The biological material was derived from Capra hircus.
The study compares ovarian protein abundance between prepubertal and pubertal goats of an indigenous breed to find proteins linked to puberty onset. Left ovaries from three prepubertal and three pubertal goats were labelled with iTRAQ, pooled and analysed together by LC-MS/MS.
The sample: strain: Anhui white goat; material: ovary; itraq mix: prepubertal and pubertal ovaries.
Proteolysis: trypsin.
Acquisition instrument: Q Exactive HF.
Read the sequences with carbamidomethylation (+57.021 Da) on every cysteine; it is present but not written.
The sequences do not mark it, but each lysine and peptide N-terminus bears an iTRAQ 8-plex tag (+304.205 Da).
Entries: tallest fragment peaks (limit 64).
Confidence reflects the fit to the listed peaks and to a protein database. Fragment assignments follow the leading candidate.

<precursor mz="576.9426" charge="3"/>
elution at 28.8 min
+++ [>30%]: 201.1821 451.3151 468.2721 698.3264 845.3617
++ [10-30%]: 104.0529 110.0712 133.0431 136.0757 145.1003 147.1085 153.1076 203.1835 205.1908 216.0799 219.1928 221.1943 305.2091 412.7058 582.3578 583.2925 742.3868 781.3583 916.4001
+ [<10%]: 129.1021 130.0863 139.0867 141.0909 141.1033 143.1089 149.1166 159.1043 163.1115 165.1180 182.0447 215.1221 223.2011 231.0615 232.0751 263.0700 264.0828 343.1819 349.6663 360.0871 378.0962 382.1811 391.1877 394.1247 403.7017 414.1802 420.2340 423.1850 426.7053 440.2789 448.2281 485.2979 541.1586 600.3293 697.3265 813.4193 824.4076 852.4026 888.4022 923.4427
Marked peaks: M immonium at 104.0529, C(cam) immonium at 133.0431, Y immonium at 136.0757, internal-DD at 231.0615, internal-AC at 232.0751, internal-DM[+15.9949] at 263.0700, intact tag at 305.2091, internal-DDM[+15.9949] at 378.0962, a1 at 440.2789, y1 at 451.3151, b1 at 468.2721, y2 at 582.3578, b2 at 583.2925, b3 at 698.3264, y3 at 742.3868, b4-CH4SO at 781.3583, y4 at 813.4193, b4 at 845.3617, b5-CH4SO at 852.4026, a5 at 888.4022, b5 at 916.4001, b6-CH4SO at 923.4427
Proposed sequence: YDDM[+15.9949]AACMK
Confidence in the match: 99%
Competing matches: -
Chemical formula: C58[13C]14H117N17[15N]2O23S3
Theoretical neutral mass: 1727.8142 Da
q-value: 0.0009
Residues the ladder does not order: none